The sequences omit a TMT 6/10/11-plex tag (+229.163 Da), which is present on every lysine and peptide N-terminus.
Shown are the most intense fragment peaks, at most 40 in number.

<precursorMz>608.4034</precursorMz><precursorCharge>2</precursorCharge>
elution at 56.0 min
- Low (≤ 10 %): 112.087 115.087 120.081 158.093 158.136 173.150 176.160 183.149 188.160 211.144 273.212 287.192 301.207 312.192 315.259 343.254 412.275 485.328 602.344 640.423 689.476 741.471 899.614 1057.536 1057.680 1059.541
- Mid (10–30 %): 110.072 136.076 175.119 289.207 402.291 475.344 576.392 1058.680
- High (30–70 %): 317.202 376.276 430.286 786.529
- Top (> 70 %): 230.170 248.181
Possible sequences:
- SIPITVK (prob. 99%)
Modified residues: only the fixed ones
Elemental formula: C51[13C]8H104N10[15N]2O14
Calculated mass: 1214.8004 Da
Precursor mass error: -6.7 ppm
Matched intensity: 60%
Backbone bonds with an ion: 6 of 6
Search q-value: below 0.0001
Residues the ladder does not order: none
Peak labels: 183.149 [internal-IP-CO], 211.144 [internal-IP], 230.170 [tag ion], 289.207 [a1], 312.192 [internal-PIT], 317.202 [b1], 376.276 [y1], 402.291 [a2], 412.275 [b2-H2O], 430.286 [b2], 475.344 [y2], 576.392 [y3], 640.423 [b4], 689.476 [y4], 741.471 [b5], 786.529 [y5], 899.614 [y6]

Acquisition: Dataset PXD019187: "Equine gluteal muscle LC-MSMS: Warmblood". The origin of the sample is Equus caballus. Sample details: strain: Warmblood; material: gluteus medius muscle; mixed groups: myofibrillar myopathy and control horses in one TMT10 set; extract: RIPA buffer protein extract, tryptic peptides. Proteins were digested with trypsin. Instrument used: Q Exactive HF.